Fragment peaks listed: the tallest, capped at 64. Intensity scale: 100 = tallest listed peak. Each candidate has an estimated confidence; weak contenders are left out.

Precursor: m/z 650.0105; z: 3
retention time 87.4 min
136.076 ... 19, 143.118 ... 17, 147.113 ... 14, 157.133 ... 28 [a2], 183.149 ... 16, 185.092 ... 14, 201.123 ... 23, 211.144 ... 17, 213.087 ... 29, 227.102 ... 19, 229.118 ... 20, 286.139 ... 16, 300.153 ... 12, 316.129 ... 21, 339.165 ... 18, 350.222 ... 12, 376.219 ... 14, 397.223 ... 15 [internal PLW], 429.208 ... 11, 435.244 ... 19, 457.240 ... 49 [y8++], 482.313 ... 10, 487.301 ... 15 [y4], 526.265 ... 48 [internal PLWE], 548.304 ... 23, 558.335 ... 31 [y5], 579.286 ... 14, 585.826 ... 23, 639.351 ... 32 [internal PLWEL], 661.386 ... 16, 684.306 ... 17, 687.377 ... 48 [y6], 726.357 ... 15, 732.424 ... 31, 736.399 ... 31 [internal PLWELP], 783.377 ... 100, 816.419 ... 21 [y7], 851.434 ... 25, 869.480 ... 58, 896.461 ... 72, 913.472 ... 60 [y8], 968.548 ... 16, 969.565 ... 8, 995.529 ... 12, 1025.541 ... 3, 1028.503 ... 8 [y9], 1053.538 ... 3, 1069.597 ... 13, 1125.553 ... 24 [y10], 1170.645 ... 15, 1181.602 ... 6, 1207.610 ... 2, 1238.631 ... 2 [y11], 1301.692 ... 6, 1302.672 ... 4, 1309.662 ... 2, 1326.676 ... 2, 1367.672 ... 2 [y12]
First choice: AIPLWELPDPEEAQLAR 99%
Modified residues: none; Precursor mass error: -0.3 ppm; Protein: Twinkle mtDNA helicase (Twnk, Q8CIW5); Residues: 162-178; Precursor neutral mass: 1947.010 Da
Likely interfering peptide: VIHDNFGIVEGLMTTVHAITATQK/4 at m/z 649.60, with y1 147.113, y3 376.219, y5 548.304, b5 579.286, y6 661.386, b6 726.357, y7 732.424, b7 783.377, y8 869.480, b8 896.461, y9 968.548, b9 995.529, y10 1069.597, y11 1170.645, y12 1301.692

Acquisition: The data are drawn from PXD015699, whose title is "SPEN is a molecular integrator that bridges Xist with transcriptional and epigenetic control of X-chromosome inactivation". The sample comes from Mus musculus. The sample: material: nuclear extract; extract: GFP-trap immunoprecipitate. Enzymatic digestion was performed using trypsin. Precursors were fragmented using HCD; instrument: Q Exactive HF-X.